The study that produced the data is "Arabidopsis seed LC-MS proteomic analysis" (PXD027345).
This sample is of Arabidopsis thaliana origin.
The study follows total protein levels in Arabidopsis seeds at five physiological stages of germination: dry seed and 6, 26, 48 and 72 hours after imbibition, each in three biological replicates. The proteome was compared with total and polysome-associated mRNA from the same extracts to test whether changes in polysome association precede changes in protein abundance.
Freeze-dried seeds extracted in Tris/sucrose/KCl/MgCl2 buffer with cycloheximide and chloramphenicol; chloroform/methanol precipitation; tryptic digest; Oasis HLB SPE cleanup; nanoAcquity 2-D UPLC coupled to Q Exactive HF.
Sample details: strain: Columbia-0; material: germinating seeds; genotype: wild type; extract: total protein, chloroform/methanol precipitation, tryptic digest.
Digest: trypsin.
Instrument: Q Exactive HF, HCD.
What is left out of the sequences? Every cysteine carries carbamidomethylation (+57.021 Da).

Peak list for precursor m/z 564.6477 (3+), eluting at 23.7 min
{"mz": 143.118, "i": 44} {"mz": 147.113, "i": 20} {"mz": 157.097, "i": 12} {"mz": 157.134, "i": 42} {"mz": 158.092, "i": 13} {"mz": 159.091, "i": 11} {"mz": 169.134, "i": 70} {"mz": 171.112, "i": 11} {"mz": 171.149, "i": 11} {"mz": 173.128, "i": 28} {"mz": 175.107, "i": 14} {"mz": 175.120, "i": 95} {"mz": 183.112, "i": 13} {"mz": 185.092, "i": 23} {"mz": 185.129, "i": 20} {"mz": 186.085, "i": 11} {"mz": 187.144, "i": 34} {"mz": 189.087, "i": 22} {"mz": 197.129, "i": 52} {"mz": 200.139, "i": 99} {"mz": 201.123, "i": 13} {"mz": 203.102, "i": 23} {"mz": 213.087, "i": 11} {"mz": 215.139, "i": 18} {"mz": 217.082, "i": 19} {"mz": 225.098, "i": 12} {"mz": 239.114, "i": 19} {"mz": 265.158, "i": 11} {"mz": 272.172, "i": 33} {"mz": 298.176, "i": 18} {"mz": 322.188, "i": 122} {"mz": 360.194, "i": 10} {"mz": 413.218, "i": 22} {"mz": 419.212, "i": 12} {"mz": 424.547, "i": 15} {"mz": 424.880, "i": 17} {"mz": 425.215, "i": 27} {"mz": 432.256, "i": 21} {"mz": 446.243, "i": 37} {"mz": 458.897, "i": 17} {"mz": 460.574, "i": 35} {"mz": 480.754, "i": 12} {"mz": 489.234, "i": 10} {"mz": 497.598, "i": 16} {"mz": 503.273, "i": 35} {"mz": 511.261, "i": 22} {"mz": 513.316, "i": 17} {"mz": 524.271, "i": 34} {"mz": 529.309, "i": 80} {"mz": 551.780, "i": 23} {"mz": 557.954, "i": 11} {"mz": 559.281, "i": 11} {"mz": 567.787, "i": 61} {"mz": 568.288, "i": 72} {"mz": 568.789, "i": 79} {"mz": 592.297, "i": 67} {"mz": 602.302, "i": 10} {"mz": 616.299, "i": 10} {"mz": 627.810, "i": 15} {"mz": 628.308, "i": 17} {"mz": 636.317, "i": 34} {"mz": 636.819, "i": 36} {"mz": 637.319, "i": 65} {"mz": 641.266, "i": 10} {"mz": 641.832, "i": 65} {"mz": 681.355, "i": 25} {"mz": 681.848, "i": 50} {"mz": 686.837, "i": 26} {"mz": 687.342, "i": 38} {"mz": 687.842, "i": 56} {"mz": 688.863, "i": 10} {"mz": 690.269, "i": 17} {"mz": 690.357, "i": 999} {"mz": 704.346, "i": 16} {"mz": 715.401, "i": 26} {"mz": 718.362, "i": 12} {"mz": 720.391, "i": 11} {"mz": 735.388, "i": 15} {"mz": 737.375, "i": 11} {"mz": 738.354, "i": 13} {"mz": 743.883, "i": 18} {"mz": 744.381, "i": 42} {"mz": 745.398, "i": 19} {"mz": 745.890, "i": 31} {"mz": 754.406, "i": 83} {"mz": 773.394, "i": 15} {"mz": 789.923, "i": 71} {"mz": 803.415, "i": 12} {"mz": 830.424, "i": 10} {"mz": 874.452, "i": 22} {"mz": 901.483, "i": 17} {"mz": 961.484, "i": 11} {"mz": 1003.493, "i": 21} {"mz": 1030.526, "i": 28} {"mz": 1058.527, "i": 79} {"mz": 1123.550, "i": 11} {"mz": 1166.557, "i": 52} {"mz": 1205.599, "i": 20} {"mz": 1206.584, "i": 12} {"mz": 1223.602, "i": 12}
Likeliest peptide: LAKPVYEAVRNEFR 99%
Mods: none
Elemental formula: C77H122N22O21
Neutral mass: 1690.921 Da
Assigned peaks: internal AV-CO (143.118), a2 (157.134), y1-NH3 (158.092), internal AV (171.112), y1 (175.120), b2 (185.129), b4-NH3++ (197.129), internal AK (200.139), y2 (322.188), internal PVY (360.194), y7++ (446.243), y11+++ (460.574), internal PVYE (489.234), y12+++ (503.273), y9++ (592.297), y10++ (641.832), y11-H2O++ (681.355), y11-NH3++ (681.848), y11++ (690.357), y5-NH3 (704.346), y12-H2O++ (745.398), y12-NH3++ (745.890), y12++ (754.406), y13++ (789.923), y6-NH3 (803.415), y7-NH3 (874.452), y8-NH3 (1003.493), y9-NH3 (1166.557)